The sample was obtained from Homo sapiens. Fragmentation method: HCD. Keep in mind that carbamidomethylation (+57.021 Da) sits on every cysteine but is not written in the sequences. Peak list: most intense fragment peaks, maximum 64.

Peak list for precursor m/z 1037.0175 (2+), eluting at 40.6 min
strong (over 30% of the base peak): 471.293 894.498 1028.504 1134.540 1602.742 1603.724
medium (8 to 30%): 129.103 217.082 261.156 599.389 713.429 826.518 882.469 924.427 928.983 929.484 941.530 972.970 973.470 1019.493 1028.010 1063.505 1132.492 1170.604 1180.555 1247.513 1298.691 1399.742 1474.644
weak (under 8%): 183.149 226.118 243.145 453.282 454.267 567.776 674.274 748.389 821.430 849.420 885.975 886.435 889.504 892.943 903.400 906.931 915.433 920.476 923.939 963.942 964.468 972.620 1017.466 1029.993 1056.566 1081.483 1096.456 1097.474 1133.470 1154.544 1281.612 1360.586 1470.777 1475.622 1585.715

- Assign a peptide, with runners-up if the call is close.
  SESQGNATKNDDLNKPINK
Estimated confidence: confident
Competing matches: none

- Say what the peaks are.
  y1-18	129.103
b2	217.082
y2-18	243.145
y2	261.156
y4-18	453.282
y4-17	454.267
y4	471.293
y5	599.389
b7	674.274
y6	713.429
y15^2	821.430
y7	826.518
b9	903.400
b17^2	906.931
y17-17^2	920.476
y17^2	928.983
y17^2 isotope	929.484
y8	941.530
b18^2	963.942
b10	1017.466
parent-18^2	1028.010
parent-17^2	1028.504
y9	1056.566
b11	1132.492
y10	1170.604
b12	1247.513
y11	1298.691
b13	1360.586
y12	1399.742
y13	1470.777
b14	1474.644
b15-17	1585.715
b15	1602.742

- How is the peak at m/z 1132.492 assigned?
  At m/z 1132.492: b11, corresponding to the first 11 residues (SESQGNATKND), charge 1+.